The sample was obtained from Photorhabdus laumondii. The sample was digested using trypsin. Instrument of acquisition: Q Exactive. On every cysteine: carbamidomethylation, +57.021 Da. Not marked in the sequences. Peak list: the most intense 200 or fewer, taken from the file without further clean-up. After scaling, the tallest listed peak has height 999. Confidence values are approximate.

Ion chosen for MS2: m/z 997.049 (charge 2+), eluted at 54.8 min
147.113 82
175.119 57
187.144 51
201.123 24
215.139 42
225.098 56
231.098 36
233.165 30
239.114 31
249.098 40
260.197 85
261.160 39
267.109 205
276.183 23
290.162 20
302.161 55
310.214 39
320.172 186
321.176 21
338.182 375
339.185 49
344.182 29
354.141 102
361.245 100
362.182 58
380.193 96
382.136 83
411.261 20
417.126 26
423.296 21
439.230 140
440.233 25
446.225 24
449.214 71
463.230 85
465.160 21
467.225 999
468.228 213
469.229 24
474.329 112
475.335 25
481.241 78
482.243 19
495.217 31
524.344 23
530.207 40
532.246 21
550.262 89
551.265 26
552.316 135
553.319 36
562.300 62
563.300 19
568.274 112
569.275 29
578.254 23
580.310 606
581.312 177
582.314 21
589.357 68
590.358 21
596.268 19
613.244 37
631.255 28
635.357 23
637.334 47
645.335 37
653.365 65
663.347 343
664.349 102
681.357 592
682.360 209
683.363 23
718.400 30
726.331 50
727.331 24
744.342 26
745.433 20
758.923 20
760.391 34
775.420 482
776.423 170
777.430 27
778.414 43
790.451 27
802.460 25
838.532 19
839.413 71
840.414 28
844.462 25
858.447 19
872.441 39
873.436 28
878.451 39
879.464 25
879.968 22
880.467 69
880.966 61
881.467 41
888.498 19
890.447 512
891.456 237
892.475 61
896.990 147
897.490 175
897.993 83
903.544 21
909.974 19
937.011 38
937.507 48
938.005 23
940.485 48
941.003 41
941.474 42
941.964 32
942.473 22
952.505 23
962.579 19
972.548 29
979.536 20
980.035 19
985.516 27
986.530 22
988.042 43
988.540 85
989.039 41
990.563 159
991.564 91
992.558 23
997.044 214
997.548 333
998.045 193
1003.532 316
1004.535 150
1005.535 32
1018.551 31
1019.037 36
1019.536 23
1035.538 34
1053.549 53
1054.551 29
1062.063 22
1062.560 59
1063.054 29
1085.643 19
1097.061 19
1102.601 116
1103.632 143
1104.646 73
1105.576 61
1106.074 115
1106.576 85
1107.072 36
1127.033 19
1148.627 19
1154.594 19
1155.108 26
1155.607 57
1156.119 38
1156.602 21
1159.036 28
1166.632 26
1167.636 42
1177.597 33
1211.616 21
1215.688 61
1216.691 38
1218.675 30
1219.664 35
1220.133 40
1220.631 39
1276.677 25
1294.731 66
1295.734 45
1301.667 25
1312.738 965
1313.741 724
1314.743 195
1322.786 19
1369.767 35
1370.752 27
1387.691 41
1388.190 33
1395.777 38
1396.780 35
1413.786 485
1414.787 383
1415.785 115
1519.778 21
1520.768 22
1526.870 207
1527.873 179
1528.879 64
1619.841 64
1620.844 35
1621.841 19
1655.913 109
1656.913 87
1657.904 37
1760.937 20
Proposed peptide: LSHEITPLVLDGEDLTLK
How sure: 99%
Calculated mass: 1992.0779 Da
Share of listed intensity explained: 79%
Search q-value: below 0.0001
Protein match: Aminopeptidase N (pepN, A0A6L9JHA6)
Measured neutral mass: 1992.083 Da
Order not fixed by the main ion series: L1-S2
Fragment assignments:
m/z 147.113: y1
m/z 260.197: y2
m/z 361.245: y3
m/z 474.329: y4
m/z 589.357: y5
m/z 718.400: y6
m/z 775.420: y7
m/z 890.447: y8
m/z 1003.532: y9
m/z 1102.601: y10
m/z 1215.688: y11
m/z 1312.738: y12
m/z 1413.786: y13
m/z 1526.870: y14
m/z 1655.913: y15
m/z 896.990: y16 2+
m/z 201.123: b2
m/z 338.182: b3
m/z 467.225: b4
m/z 580.310: b5
m/z 681.357: b6
m/z 778.414: b7
m/z 990.563: b9
m/z 1218.675: b11
m/z 1519.778: b14
m/z 760.391: b14 2+
m/z 872.441: y8-H2O
m/z 985.516: y9-H2O
m/z 1294.731: y12-H2O
m/z 1395.777: y13-H2O
m/z 320.172: b3-H2O
m/z 449.214: b4-H2O
m/z 562.300: b5-H2O
m/z 663.347: b6-H2O
m/z 972.548: b9-H2O
m/z 1085.643: b10-H2O
m/z 858.447: b16-H2O 2+
m/z 439.230: a4
m/z 552.316: a5
m/z 653.365: a6
m/z 962.579: a9
m/z 988.042: p-H2O 2+
m/z 988.540: p-NH3 2+
m/z 997.044: p 2+
m/z 187.144: int. IT-CO
m/z 215.139: int. IT
m/z 225.098: int. SH
m/z 239.114: int. HE-CO
m/z 249.098: int. HE-H2O
m/z 267.109: int. HE
m/z 310.214: int. PLV
m/z 344.182: int. EIT
m/z 354.141: int. SHE
m/z 362.182: int. HEI-H2O
m/z 380.193: int. HEI
m/z 411.261: int. TPLV
m/z 417.126: int. DGED
m/z 423.296: int. PLVL
m/z 481.241: int. HEIT
m/z 321.176: b3-H2O iso1
m/z 339.185: b3 iso1
m/z 440.233: a4 iso1
m/z 468.228: b4 iso1
m/z 469.229: b4 iso2
m/z 475.335: y4 iso1
m/z 482.243: int. HEIT iso1
m/z 553.319: a5 iso1
m/z 563.300: b5-H2O iso1
m/z 581.312: b5 iso1
m/z 582.314: b5 iso2
m/z 590.358: y5 iso1
m/z 664.349: b6-H2O iso1
m/z 682.360: b6 iso1
m/z 683.363: b6 iso2
m/z 776.423: y7 iso1
m/z 777.430: y7 iso2
m/z 873.436: y8-H2O iso1
m/z 891.456: y8 iso1
m/z 897.490: y16 2+ iso1
m/z 897.993: y16 2+ iso2
m/z 986.530: y9-H2O iso1
m/z 989.039: p-NH3 2+ iso1
m/z 991.564: b9 iso1
m/z 992.558: b9 iso2
m/z 997.548: p 2+ iso1
m/z 998.045: p 2+ iso2
m/z 1004.535: y9 iso1
m/z 1005.535: y9 iso2
m/z 1216.691: y11 iso1
m/z 1219.664: b11 iso1
m/z 1295.734: y12-H2O iso1
m/z 1313.741: y12 iso1
m/z 1314.743: y12 iso2
m/z 1396.780: y13-H2O iso1
m/z 1414.787: y13 iso1
m/z 1415.785: y13 iso2
m/z 1520.768: b14 iso1
m/z 1527.873: y14 iso1
m/z 1528.879: y14 iso2
m/z 1656.913: y15 iso1
m/z 1657.904: y15 iso2